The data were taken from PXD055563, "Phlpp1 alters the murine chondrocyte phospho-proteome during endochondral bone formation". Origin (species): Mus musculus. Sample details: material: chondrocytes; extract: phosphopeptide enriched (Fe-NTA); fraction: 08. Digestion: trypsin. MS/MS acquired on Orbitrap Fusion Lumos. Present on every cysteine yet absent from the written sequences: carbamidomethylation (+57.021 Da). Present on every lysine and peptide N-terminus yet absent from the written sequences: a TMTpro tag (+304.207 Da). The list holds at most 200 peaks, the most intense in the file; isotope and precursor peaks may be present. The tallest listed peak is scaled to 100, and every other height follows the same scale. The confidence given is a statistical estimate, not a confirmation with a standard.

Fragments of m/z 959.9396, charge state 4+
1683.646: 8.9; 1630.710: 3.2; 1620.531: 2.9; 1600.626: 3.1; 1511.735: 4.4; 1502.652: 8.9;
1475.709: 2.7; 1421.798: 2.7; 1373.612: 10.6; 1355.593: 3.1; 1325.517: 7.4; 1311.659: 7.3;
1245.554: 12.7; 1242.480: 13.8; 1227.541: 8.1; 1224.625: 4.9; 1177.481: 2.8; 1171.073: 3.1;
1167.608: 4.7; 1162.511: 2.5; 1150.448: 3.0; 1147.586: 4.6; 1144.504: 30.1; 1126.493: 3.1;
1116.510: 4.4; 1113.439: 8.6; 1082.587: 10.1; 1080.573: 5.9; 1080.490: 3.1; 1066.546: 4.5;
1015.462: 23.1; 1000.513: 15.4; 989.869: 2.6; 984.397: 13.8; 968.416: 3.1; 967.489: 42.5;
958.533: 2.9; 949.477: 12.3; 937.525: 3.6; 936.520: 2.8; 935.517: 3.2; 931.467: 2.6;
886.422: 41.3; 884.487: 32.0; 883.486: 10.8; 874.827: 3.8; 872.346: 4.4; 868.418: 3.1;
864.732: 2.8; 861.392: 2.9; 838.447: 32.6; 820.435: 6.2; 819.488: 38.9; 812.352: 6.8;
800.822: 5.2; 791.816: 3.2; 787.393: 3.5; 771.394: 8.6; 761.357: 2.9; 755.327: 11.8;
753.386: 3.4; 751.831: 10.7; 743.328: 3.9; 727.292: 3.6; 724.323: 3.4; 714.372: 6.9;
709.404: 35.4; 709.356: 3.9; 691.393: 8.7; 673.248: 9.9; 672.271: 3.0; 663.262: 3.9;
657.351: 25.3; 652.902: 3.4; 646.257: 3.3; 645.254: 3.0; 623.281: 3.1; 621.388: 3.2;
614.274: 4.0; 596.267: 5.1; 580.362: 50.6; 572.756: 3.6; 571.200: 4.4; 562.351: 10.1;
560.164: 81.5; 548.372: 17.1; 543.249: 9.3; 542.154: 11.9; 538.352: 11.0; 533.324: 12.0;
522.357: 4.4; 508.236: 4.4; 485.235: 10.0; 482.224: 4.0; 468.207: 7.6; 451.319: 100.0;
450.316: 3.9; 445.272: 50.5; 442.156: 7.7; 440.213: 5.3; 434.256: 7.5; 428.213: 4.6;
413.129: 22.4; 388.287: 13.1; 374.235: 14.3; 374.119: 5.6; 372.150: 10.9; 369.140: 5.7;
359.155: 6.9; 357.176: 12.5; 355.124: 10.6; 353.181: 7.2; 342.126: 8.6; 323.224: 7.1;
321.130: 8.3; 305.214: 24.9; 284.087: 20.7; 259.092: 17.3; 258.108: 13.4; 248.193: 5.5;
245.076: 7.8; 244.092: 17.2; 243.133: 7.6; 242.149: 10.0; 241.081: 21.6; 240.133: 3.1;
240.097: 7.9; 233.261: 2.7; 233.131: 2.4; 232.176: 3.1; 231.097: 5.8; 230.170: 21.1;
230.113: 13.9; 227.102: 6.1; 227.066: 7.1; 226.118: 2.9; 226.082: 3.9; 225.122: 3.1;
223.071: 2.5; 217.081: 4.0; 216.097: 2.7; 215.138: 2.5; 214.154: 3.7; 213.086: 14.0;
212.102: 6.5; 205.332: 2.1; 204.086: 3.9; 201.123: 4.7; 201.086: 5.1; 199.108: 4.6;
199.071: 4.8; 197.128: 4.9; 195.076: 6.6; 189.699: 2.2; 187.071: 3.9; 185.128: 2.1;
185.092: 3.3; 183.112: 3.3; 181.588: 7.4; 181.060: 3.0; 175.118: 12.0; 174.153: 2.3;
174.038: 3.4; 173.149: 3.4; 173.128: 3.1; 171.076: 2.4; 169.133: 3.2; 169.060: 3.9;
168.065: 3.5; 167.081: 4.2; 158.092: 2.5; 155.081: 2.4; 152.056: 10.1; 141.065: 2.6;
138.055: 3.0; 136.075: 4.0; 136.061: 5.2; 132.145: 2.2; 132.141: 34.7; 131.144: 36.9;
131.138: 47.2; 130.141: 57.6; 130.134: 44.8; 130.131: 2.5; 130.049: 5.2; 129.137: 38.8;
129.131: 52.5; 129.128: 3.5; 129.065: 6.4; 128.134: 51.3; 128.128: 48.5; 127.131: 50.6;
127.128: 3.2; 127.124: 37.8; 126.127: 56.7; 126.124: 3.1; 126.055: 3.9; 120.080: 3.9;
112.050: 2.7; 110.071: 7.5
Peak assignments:
ion	m/z
tag reporter	126.124
tag reporter	126.127
tag reporter	127.124
tag reporter	127.128
tag reporter	127.131
tag reporter	128.128
tag reporter	128.134
tag reporter	129.128
tag reporter	129.131
tag reporter	129.137
tag reporter	130.131
tag reporter	130.134
tag reporter	130.141
tag reporter	131.138
tag reporter	131.144
tag reporter	132.141
tag reporter	132.145
int. SI-CO	173.128
int. SI-H2O	183.112
int. PD-CO	185.092
int. IA	185.128
int. ES-H2O	199.071
int. AE	201.086
int. SI	201.123
int. TQ-H2O	212.102
int. PD	213.086
int. QL-CO	214.154
int. IE-CO	215.138
int. QD-CO	216.097
int. ES	217.081
int. IE-H2O	225.122
int. DE-H2O	227.066
int. TQ	230.113
int. ET	231.097
int. QE-H2O	240.097
int. EE-H2O	241.081
int. QL	242.149
int. IE	243.133
int. QD	244.092
int. DE	245.076
int. QE	258.108
int. EE	259.092
tag ion	305.214
int. LQD	357.176
int. ETQ	359.155
int. QDQ	372.150
int. DEE	374.119
int. DQIA	428.213
int. PDGGD	442.156
b2-H3PO4	445.272
y1	451.319
int. QLQD	485.235
b2	543.249
y2-H2O	562.351
int. PDGGDE	571.200
y2	580.362
b4-H3PO4	657.351
y3-H2O	691.393
y3	709.404
b5-H3PO4	714.372
b4	755.327
b6-H3PO4	771.394
b5	812.352
y4-H2O	820.435
y4	838.447
b7-H3PO4	886.422
y5-H2O	949.477
y5	967.489
b7	984.397
b8-H3PO4	1015.462
y6	1080.573
b8	1113.439
b9-H3PO4	1144.504
y7	1167.608
y8	1224.625
b9	1242.480
b10-H3PO4	1245.554
y9	1311.659
b10-H2O	1325.517
b11-H3PO4	1373.612
b12-H3PO4	1502.652
y11	1511.735
b12	1600.626
b13-H3PO4	1630.710
Top hit: S[Phospho]APDGGDEETQEQLQDQIAESGSIEEEEK
Reliability: 0.99
Not ruled out: nothing close
PTMs: phosphorylation on S1
Taxon: Mus musculus